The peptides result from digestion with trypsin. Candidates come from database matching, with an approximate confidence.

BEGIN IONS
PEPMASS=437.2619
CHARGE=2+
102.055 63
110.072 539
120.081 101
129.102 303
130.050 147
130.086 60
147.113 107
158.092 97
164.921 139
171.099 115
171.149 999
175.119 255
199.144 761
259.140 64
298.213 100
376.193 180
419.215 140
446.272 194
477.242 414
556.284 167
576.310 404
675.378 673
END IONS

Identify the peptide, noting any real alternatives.
VVVVTGGSR
P(correct): 99%

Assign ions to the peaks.
y1-17: 158.092
a2: 171.149
y1: 175.119
b2: 199.144
b3: 298.213
y4: 376.193
y5: 477.242
y6: 576.310
y7: 675.378

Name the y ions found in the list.
y1, y4, y5, y6 and y7.

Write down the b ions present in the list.
b2 and b3.